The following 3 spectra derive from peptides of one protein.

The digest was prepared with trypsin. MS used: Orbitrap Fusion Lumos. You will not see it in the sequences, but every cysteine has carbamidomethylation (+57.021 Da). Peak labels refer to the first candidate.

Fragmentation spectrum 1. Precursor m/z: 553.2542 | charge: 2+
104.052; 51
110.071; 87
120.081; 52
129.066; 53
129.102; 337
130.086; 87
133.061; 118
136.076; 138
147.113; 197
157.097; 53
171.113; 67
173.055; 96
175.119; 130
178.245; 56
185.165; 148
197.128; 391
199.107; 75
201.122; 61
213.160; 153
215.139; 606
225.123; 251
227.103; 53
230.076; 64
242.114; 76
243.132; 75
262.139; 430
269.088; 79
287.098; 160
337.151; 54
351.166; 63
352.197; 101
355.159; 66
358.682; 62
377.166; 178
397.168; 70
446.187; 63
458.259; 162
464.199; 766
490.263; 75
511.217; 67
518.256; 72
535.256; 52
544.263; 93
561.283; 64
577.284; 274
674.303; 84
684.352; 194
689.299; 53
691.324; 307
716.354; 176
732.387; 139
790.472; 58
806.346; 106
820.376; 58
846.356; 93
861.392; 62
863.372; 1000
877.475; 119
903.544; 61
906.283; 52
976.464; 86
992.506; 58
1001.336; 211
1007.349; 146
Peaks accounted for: y1 147.11 | y2 262.14 | y3 377.17 | y4 464.20 | y5 577.28 | y6 691.32 | y7 806.35 | y8 863.37 | y9 976.46 | b2 243.13 | y1-H2O 129.10 | y1-NH3 130.09 | y4-H2O 446.19 | y6-NH3 674.30 | b2-H2O 225.12 | b4-H2O 397.17 | b5-H2O 511.22 | a2 215.14 | internal LG 171.11 | internal GD 173.06 | internal IS 201.12 | internal DN 230.08 | internal GDN 287.10
Candidate: ELGDNISDDK - near certain, 99%

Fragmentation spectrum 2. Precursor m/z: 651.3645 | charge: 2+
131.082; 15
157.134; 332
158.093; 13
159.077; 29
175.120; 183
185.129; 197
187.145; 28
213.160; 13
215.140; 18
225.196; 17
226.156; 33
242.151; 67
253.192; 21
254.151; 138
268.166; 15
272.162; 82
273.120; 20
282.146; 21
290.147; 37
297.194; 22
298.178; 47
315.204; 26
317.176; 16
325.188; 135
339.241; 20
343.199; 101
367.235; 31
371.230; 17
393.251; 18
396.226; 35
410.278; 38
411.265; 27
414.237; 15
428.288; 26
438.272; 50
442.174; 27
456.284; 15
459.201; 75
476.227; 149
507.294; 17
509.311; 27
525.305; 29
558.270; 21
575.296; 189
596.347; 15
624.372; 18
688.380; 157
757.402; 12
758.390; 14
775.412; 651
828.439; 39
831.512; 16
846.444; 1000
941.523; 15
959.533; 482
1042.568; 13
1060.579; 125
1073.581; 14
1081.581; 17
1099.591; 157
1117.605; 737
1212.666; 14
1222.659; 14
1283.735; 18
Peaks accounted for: y1 175.12 | y2 290.15 | y3 476.23 | y4 575.30 | y5 688.38 | y6 775.41 | y7 846.44 | y8 959.53 | y9 1060.58 | y10 1117.61 | b2 185.13 | b3 242.15 | b4 343.20 | b5 456.28 | y1-NH3 158.09 | y2-NH3 273.12 | y3-NH3 459.20 | y4-NH3 558.27 | y6-H2O 757.40 | y6-NH3 758.39 | y7-H2O 828.44 | y8-H2O 941.52 | y9-H2O 1042.57 | y10-H2O 1099.59 | b4-H2O 325.19 | b5-H2O 438.27 | b6-H2O 509.31 | b7-H2O 596.35 | a2 157.13 | a4 315.20 | a5 428.29 | internal GT-CO 131.08 | internal GT 159.08 | internal TL-CO 187.15 | internal LV 213.16 | internal TL 215.14 | internal LGT-H2O 254.15 | internal LGT 272.16 | internal ASLV 371.23
Candidate: ALGTLASLVWDR - near certain, 99%

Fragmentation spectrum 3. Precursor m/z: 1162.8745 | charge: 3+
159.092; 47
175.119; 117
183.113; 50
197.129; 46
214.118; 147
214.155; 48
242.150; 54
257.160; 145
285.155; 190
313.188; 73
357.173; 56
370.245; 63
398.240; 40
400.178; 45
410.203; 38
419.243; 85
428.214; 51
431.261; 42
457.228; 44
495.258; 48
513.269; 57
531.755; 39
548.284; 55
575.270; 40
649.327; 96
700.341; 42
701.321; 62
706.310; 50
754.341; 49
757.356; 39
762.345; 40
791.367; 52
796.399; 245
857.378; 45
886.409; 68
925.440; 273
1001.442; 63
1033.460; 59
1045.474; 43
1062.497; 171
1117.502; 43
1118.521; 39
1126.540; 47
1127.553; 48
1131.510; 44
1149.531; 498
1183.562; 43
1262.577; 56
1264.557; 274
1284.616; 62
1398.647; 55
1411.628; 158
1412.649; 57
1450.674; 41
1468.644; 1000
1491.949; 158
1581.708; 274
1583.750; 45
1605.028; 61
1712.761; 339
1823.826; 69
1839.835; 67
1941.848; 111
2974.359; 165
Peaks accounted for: y1 175.12 | y3 419.24 | y4 548.28 | y5 649.33 | y6 796.40 | y7 925.44 | y8 1062.50 | y8++ 531.76 | y9 1149.53 | y9++ 575.27 | y10 1264.56 | y11 1411.63 | y11++ 706.31 | y12 1468.64 | y13 1581.71 | y13++ 791.37 | y14 1712.76 | y16 1941.85 | y25 2974.36 | b3 214.12 | b4 285.16 | b5 398.24 | b6 513.27 | b11 1126.54 | b13 1284.62 | b14 1398.65 | y8-NH3 1045.47 | y9-H2O 1131.51 | y15-NH3 1823.83 | b6-H2O 495.26 | a4 257.16 | a5 370.25 | internal GAI 242.15 | internal PSK 313.19 | internal GAID 357.17 | internal DPSK 428.21 | internal PSKDWS 701.32 | Imm-W 159.09 | b11 M+1 1127.55
Candidate: GVGAIDPSKDWSANFTQMLGFDSHEFTELMR - near certain, 99%

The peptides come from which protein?
Citrate synthase (g.23397, A0A1B6FW63, Cuerna arida).

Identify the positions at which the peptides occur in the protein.
GVGAIDPSKDWSANFTQMLGFDSHEFTELMR (228-258), ELGDNISDDK (320-329), ALGTLASLVWDR (431-442).

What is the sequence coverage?
53 of 466 residues (11%).